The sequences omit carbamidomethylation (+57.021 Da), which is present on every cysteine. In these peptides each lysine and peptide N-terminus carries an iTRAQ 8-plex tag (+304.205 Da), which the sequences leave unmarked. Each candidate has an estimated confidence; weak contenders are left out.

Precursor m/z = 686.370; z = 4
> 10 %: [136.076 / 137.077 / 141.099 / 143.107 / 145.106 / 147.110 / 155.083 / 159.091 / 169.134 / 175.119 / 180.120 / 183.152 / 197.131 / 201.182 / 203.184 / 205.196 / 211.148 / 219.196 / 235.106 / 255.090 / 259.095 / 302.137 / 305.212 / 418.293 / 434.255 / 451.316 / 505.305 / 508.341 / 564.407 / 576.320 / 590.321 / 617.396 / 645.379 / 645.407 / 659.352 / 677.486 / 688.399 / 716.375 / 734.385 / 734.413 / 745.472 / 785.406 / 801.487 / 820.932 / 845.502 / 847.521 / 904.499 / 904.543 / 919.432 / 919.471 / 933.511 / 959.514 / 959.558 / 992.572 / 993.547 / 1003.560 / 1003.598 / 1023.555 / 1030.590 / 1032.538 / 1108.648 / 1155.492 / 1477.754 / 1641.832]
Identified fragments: y1 +K = 451.316; y2 +G = 508.341; y3 +H = 645.407; y12++ = 820.932; b1 +E = 434.255; b3 +AA = 576.320; b5 +TG = 734.385; b7 +LG = 904.499; b8 +V = 1003.560; b4-H2O = 659.352; b5-H2O = 716.375; immonium Y = 136.076; whole tag = 305.212
ID: EAATGLGVVYATEALFAEHGK
Estimated probability: 90%
Modifications: only the fixed ones | Chemical formula: C110[13C]14H196N30[15N]2O37 | Calculated monoisotopic mass: 2741.4850 Da | Backbone bonds with an ion: 9 of 20 | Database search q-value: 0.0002 | Protein's organism: Arachis hypogaea | Neutral mass: 2741.451 Da

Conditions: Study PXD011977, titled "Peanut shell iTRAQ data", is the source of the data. The biological source of the sample is Arachis hypogaea. Enzyme: trypsin. Acquisition instrument: TripleTOF 5600.